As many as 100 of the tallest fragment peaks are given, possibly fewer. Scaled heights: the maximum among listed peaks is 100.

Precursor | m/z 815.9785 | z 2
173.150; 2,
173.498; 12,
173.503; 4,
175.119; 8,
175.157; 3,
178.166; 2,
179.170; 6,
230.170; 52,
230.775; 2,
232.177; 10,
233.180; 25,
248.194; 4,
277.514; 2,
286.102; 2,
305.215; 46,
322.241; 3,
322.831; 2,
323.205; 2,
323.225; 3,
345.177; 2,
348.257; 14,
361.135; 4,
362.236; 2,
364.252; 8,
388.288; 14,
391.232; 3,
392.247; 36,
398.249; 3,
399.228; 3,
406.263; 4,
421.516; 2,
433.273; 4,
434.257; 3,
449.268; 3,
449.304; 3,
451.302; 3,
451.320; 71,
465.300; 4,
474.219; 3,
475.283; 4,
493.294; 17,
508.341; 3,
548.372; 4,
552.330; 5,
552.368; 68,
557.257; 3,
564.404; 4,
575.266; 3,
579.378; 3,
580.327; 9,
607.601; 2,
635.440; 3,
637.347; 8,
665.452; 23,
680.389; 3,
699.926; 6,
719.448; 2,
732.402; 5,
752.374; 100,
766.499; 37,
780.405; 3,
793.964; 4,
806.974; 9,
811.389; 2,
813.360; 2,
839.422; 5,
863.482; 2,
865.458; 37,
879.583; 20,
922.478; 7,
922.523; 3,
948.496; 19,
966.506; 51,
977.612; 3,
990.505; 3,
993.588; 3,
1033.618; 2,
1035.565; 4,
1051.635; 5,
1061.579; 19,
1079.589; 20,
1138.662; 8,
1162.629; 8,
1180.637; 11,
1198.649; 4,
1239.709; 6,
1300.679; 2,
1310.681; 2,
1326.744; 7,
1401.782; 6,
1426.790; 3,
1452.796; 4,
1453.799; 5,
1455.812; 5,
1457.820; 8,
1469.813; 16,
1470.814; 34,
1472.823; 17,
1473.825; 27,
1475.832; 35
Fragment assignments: 305.215 (cleaved tag), 361.135 (internal TSGD), 364.252 (a1), 392.247 (b1), 451.320 (y1), 465.300 (a2), 475.283 (b2-H2O), 493.294 (b2), 552.330 (a3), 552.368 (y2), 580.327 (b3), 637.347 (b4), 665.452 (y3), 752.374 (b5), 766.499 (y4), 806.974 (prec-H2O²⁺), 865.458 (b6), 879.583 (y5), 948.496 (b7-H2O), 966.506 (b7), 1033.618 (y7-H2O), 1051.635 (y7), 1061.579 (b8-H2O), 1079.589 (b8), 1138.662 (y8), 1162.629 (b9-H2O), 1180.637 (b9), 1239.709 (y9)
First choice: (tmtpro)-STSGDITITK(tmtpro)
Certainty: 0.99
Mods: a TMTpro tag on the N-terminus and a TMTpro tag on K10
Molecular formula: C58[13C]14H125N13[15N]4O24
Error: -0.6 ppm
Share of listed intensity explained: 58%
Bond coverage: 9 of 9
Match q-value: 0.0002
From protein: Protocadherin gamma a2 (Pcdhga2, A0A9K3Y704)
Position in protein: 296-305
Protein's organism: Rattus norvegicus
Observed mass: 1629.942 Da

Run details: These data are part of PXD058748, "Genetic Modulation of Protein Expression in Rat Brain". The sample was prepared from Rattus norvegicus. The sample: material: whole brain. The digest was prepared with trypsin. Precursors were fragmented using HCD; instrument: Orbitrap Fusion.